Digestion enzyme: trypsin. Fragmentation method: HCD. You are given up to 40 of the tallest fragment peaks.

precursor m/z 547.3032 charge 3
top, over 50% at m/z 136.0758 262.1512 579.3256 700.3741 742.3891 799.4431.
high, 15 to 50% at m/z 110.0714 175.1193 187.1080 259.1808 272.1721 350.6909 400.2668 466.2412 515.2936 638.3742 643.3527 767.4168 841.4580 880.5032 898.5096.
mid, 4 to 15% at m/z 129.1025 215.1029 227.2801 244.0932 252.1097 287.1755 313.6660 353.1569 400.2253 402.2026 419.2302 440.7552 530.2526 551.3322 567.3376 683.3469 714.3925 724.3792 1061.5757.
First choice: HNTLLYVVGQDKPR
Probability correct: 0.99
Modified residues: none | Formula: C73H118N22O21 | Precursor mass error: +2.2 ppm | Bonds covered: 12 of 13 | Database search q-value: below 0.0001 | Observed mass: 1638.888 Da | Order taken from the database: H1-N2
Peak annotations: y6+ at 700.3741, immonium Y at 136.0758, y7+ at 799.4431, b5+ at 579.3256, b6+ at 742.3891, immonium H at 110.0714, y3+ at 400.2668, y1+ at 175.1193, y6++ at 350.6909, y8+ at 898.5096, b4+ at 466.2412, b7+ at 841.4580, y8-H2O+ at 880.5032, y5+ at 643.3527, y2+ at 272.1721, y4+ at 515.2936, b2+ at 252.1097, y9+ at 1061.5757, y7++ at 400.2253, y6-NH3+ at 683.3469, b3+ at 353.1569, y8-H2O++ at 440.7552, a6+ at 714.3925, b6-H2O+ at 724.3792, a5+ at 551.3322, internal QD at 244.0932, y5-NH3++ at 313.6660, internal YVVG at 419.2302